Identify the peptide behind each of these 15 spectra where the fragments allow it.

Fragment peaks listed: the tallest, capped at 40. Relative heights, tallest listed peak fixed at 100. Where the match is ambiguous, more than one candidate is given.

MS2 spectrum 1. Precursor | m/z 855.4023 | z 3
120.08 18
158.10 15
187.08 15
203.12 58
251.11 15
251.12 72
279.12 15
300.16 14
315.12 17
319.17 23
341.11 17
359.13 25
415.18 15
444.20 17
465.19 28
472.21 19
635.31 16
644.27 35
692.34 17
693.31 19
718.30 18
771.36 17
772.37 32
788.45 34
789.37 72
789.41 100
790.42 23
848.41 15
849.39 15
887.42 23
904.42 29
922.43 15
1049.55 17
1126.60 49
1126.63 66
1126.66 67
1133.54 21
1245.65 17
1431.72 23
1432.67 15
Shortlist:
- QQFHDAKFMADIDLDPGC[+57.0215]TLNK 90%
Neutral mass: 2563.185 Da
Order not shown by the fragments: Q1-M9, A10-D11, D13-L14, C18-K22
Matched peaks: 635.31: y5, 692.34: y6, 789.41: y7, 904.42: y8, 1245.65: y11, 1133.54: b9, 1432.67: b12, 772.37: y7-17, 887.42: y8-17, 444.20: y8-17^2, 849.39: prec-18^3, 300.16: int(ADI), 315.12: int(PGC[+57.0215]), 120.08: immonium F

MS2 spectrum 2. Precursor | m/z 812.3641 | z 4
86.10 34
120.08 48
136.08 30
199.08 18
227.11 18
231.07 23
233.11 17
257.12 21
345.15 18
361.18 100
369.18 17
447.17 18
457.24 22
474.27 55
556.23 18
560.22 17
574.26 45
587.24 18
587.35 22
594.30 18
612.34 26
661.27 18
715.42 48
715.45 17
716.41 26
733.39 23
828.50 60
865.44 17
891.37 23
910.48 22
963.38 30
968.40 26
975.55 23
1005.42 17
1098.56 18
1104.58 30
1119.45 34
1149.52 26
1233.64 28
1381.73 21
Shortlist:
- AGQSTEEEMYNNESAGPAFEEFLQLLGER 90%
Neutral mass: 3245.427 Da
Order not shown by the fragments: A1-Q3, S4-M9, Y10-F19, L26-R29
Matched peaks: 474.27: y4, 587.35: y5, 715.42: y6, 828.50: y7, 975.55: y8, 1233.64: y10, 257.12: b3, 963.38: b9, 457.24: y4-17, 556.23: b6-18, 120.08: immonium F, 136.08: immonium Y

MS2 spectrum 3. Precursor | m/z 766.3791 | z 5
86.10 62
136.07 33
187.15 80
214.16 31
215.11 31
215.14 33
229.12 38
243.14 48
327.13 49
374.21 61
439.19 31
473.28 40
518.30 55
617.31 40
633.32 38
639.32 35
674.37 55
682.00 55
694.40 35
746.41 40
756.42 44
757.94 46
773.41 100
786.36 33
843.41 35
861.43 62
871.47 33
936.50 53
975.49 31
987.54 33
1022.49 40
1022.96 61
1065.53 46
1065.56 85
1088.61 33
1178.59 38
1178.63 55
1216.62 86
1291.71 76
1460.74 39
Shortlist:
- TLPYLVSNVIELLDVDPNDQEEDGANIDLDSQRK 60%
- something else 40%
Neutral mass: 3826.859 Da
Matched peaks: 518.30: y4, 633.32: y5, 746.41: y6, 861.43: y7, 1216.62: y11, 215.14: b2, 987.54: b9, 843.41: y7-18, 786.36: y14-18^2, 756.42: b7-18, 871.47: b8-17, 187.15: a2, 327.13: int(DPN), 136.07: immonium Y

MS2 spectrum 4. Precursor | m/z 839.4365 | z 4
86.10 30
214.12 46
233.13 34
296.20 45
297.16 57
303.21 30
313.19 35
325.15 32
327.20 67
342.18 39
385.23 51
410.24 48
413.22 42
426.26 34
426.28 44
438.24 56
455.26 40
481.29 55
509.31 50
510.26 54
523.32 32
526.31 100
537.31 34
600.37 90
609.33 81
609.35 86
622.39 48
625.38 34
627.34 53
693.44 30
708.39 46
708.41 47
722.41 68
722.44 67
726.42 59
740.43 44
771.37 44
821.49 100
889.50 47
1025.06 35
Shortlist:
- LDQEWVPYSTSASLYIRPTFIGTEPSLGVK 60%
- something else 40%
Neutral mass: 3353.717 Da
Matched peaks: 303.21: y3, 600.37: y6, 889.50: y16^2, 1025.06: y19^2, 771.37: b6, 86.10: immonium L/I

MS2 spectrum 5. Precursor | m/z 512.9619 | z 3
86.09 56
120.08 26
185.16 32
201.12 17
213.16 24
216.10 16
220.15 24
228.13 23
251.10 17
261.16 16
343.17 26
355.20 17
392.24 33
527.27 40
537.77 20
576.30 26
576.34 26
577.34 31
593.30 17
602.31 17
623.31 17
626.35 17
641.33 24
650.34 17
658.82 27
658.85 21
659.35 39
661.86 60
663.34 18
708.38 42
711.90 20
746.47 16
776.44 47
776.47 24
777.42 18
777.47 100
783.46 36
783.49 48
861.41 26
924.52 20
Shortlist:
- SQAPGISLPGVLVGNK 90%
Neutral mass: 1535.864 Da
Order not shown by the fragments: S1-Q2, A3-P4, G5-S7, P9-G14, N15-K16
Matched peaks: 261.16: y2, 783.49: y8, 392.24: y8^2, 577.34: y12^2, 216.10: b2, 641.33: b7, 623.31: b7-18, 355.20: int(PGIS), 86.09: immonium L/I

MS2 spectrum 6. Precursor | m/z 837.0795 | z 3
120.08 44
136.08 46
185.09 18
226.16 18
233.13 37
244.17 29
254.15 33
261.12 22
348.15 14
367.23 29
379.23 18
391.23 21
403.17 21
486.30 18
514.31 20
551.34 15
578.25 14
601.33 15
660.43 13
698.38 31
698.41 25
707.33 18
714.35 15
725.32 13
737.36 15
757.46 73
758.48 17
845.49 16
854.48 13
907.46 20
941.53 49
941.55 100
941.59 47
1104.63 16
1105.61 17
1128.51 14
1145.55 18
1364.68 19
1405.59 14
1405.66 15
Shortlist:
- GFSGTFQLC[+57.0215]FPYYPSPGVLFPK 60%
- something else 40%
Neutral mass: 2508.217 Da
Matched peaks: 244.17: y2, 391.23: y3, 757.46: y7, 379.23: y7^2, 941.55: y9, 725.32: b7, 226.16: y2-18, 254.15: int(PGV), 348.15: int(YPS), 367.23: int(PGVL), 120.08: immonium F, 136.08: immonium Y

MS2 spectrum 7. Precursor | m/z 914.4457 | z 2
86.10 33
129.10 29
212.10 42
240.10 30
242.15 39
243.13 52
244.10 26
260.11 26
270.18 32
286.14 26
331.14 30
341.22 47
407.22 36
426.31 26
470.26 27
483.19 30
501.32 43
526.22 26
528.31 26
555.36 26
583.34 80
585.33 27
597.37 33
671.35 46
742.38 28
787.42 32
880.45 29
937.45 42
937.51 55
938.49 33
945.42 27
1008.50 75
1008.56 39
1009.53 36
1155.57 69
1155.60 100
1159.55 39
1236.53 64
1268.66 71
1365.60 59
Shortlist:
- [-17.0265]-QQQDYFHSILGPGNIK 90%
Neutral mass: 1826.877 Da
Order not shown by the fragments: Q1-Q2, Q3-D4, Y5-L10, P12-K16
Matched peaks: 528.31: y5, 585.33: y6, 240.10: b2, 483.19: b4, 129.10: y1-18, 212.10: a2, 86.10: immonium L/I

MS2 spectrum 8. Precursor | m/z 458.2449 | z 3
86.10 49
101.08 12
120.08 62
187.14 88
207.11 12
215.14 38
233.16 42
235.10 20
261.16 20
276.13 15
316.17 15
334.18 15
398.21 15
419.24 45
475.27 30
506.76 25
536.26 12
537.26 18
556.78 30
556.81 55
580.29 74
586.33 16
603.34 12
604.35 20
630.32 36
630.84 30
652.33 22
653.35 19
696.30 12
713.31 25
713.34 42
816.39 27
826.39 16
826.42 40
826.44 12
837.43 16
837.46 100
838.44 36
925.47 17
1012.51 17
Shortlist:
- LFFQPHQAGLSK 90%
Neutral mass: 1371.713 Da
Order not shown by the fragments: F3-Q4, P5-H6, Q7-K12
Matched peaks: 603.34: y6, 837.46: y8, 419.24: y8^2, 556.81: y10^2, 630.32: y11^2, 261.16: b2, 586.33: y6-17, 233.16: a2, 86.10: immonium L/I, 120.08: immonium F

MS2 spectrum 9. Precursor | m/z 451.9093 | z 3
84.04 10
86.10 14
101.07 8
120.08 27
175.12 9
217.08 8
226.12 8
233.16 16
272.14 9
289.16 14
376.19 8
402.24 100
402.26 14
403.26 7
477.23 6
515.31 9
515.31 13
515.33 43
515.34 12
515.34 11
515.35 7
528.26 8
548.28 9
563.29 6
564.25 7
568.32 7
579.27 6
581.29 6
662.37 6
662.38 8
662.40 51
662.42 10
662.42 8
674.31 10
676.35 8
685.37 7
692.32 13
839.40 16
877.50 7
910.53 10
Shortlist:
- FIDTSQFILNR 99%
Neutral mass: 1352.706 Da
Order not shown by the fragments: F1-D3, S5-Q6
Matched peaks: 175.12: y1, 289.16: y2, 402.24: y3, 515.33: y4, 662.40: y5, 877.50: y7, 376.19: b3, 477.23: b4, 692.32: b6, 839.40: b7, 272.14: y2-17, 674.31: b6-18, 233.16: a2, 217.08: int(DT), 84.04: immonium Q-17, 86.10: immonium L/I, 120.08: immonium F

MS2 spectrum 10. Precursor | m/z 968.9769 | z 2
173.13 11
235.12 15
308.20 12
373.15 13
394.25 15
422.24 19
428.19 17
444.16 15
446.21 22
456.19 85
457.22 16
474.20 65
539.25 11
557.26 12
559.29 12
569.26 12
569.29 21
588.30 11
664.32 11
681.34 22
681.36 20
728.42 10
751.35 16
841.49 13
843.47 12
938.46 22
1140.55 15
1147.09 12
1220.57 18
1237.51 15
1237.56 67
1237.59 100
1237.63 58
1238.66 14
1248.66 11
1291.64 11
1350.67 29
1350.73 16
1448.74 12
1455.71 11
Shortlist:
- [-17.0265]-QFNTLIPWC[+57.0215]LPHTGNR 90%
Neutral mass: 1935.939 Da
Order not shown by the fragments: Q1-N3, W8-L10, P11-R16
Matched peaks: 681.34: y6, 1140.55: y9, 1237.59: y10, 1350.67: y11, 373.15: b3, 474.20: b4, 664.32: y6-17, 1220.57: y10-17, 456.19: b4-18, 557.26: int(IPWC[+57.0215])

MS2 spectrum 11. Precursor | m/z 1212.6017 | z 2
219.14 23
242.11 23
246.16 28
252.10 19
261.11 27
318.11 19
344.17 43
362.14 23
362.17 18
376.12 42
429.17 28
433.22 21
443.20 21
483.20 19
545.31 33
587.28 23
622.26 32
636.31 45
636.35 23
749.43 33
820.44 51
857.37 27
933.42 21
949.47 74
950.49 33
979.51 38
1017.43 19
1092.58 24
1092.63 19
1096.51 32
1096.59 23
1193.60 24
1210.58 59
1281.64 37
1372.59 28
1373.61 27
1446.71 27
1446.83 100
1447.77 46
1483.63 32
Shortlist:
- VFMEDVGAEPGSILTELGGFEVK 60%
- something else 40%
Neutral mass: 2423.189 Da
Matched peaks: 636.35: y6, 749.43: y7, 979.51: y9, 1092.58: y10, 622.26: b5, 950.49: y19-18^2

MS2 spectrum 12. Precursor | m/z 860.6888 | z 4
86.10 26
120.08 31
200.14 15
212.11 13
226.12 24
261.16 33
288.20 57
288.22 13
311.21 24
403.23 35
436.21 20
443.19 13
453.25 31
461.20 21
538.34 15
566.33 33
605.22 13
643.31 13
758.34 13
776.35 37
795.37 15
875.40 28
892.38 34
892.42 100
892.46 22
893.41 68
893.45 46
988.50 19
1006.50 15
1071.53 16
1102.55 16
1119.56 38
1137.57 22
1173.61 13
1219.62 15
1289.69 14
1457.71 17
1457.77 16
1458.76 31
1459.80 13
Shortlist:
- FLTPDFTSLDVLTFAGSGIPAGINIPNYDDLR 60%
- something else 40%
Neutral mass: 3438.726 Da
Matched peaks: 288.20: y2, 403.23: y3, 795.37: y6, 892.42: y7, 1119.56: y9, 1457.77: y13, 261.16: b2, 1137.57: b10, 875.40: y7-17, 988.50: y8-17, 1102.55: y9-17, 226.12: int(PAG), 453.25: int(PAGIN), 605.22: int(PNYDD), 86.10: immonium L/I, 120.08: immonium F

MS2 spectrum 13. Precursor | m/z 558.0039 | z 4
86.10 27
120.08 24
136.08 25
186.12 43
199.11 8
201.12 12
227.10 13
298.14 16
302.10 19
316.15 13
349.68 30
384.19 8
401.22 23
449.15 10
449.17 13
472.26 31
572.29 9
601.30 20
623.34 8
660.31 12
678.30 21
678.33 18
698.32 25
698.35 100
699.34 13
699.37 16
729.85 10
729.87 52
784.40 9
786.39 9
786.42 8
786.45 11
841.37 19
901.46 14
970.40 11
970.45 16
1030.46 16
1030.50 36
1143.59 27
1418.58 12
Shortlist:
- KEDGTFYEFGEDIPEAPER 90%
Neutral mass: 2227.986 Da
Order not shown by the fragments: K1-Y7, E8-D12, P17-R19
Matched peaks: 401.22: y3, 472.26: y4, 601.30: y5, 698.35: y6, 349.68: y6^2, 841.37: b7, 1418.58: b12, 384.19: y3-17, 660.31: b6-18, 199.11: int(PE-28), 227.10: int(PE), 298.14: int(PEA), 302.10: int(EDG), 86.10: immonium L/I, 120.08: immonium F, 136.08: immonium Y

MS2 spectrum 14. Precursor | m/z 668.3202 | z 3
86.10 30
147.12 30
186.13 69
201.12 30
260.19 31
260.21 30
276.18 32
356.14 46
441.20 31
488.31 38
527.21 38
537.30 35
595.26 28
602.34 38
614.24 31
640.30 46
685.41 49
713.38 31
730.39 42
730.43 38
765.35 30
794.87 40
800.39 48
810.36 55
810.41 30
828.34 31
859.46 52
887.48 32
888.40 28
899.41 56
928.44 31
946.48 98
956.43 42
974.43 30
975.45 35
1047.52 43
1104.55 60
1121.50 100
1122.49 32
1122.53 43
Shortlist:
- LPGQDESTAGTSEQNDILK 90%
Neutral mass: 2001.939 Da
Order not shown by the fragments: L1-E6, S7-A9, E13-Q14, D16-K19
Matched peaks: 488.31: y4, 602.34: y5, 859.46: y7, 946.48: y8, 1047.52: y9, 1104.55: y10, 640.30: b6, 899.41: b9, 956.43: b10, 713.38: y6-17, 888.40: y17-17^2, 810.36: b8-18, 928.44: a10, 527.21: int(PGQDE), 614.24: int(PGQDES), 86.10: immonium L/I

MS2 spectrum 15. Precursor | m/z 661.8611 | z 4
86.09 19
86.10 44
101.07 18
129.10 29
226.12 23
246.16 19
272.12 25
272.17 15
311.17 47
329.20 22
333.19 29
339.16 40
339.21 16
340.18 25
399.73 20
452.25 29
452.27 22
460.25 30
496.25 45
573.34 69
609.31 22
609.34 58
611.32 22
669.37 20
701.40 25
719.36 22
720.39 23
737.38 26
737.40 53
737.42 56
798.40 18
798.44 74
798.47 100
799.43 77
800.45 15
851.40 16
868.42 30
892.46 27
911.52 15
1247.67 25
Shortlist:
- [-17.0265]-QGGLLVNFHPSILTC[+57.0215]LLPQLTSPR 90%
Neutral mass: 2643.415 Da
Order not shown by the fragments: Q1-L4, V6-L16, T21-S22, P23-R24
Matched peaks: 272.17: y2, 460.25: y4, 573.34: y5, 701.40: y6, 798.44: y7, 399.73: y7^2, 911.52: y8, 339.16: b4, 452.25: b5, 311.17: a4, 86.09: immonium L/I, 101.07: immonium Q

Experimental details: Biological source: Homo sapiens. The protease used was trypsin. What were the spectra measured on? TripleTOF 5600.